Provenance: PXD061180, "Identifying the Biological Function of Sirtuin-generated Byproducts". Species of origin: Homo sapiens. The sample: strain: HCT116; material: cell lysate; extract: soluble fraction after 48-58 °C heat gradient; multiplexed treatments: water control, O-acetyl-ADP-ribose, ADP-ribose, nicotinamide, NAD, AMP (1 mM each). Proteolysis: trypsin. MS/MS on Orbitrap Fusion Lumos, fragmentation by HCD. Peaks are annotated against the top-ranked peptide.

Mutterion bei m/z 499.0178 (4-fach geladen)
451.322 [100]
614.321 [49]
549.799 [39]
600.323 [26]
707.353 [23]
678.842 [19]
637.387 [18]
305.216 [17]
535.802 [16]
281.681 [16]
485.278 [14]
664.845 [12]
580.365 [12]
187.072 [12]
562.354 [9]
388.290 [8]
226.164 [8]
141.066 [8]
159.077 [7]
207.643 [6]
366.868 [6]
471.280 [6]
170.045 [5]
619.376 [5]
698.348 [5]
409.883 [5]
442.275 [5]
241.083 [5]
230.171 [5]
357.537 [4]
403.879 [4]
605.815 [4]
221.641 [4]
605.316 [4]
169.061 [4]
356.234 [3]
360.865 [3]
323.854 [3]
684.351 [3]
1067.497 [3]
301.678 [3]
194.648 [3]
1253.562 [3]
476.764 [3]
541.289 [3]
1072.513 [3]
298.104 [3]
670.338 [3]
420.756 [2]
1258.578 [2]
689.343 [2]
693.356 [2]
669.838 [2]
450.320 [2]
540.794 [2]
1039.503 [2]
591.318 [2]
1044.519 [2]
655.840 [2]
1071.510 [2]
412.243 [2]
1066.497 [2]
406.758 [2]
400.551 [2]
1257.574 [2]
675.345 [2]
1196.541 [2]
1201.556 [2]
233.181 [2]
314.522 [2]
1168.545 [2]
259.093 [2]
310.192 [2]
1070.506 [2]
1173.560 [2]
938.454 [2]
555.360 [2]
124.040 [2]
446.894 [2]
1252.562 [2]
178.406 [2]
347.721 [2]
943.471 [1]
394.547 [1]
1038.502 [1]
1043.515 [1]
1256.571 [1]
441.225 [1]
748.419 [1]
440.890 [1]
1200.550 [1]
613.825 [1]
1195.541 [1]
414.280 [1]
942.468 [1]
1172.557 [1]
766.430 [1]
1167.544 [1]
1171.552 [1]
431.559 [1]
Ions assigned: y1 = 451.322, y1^2+ = 226.164, y2 = 580.365, y3 = 637.387, y4 = 766.430, b1 = 442.275, b1^2+ = 221.641, b2 = 555.360, b3^2+ = 356.234, b4^2+ = 420.756, b5^2+ = 485.278, b5^3+ = 323.854, b6^2+ = 549.799, b6^3+ = 366.868, b7^2+ = 614.321, b7^3+ = 409.883, b8^2+ = 678.842, b9^2+ = 707.353, y2-H2O = 562.354, y2-H2O^2+ = 281.681, y3-H2O = 619.376, y3-H2O^2+ = 310.192, y4-H2O = 748.419, b3-NH3^2+ = 347.721, b4-NH3^2+ = 412.243, b5-NH3^2+ = 476.764, b6-H2O^2+ = 540.794, b6-NH3^2+ = 541.289, b7-H2O^2+ = 605.316, b8-H2O^2+ = 669.838, b9-H2O^2+ = 698.348, a1 = 414.280, internal EG-CO = 159.077, internal EG-H2O = 169.061, internal EG = 187.072, internal EE-H2O = 241.083, internal EE = 259.093, tag ion = 305.216, b7-H2O^2+ isotope = 605.815, b8-H2O^2+ isotope = 670.338
Suggested sequence: (tmtpro)-HLREEEEEGEK(tmtpro) (99%)
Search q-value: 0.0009; From protein: Coiled-coil domain-containing protein 12 (CCDC12, Q8WUD4); Residues whose order the peaks leave open: none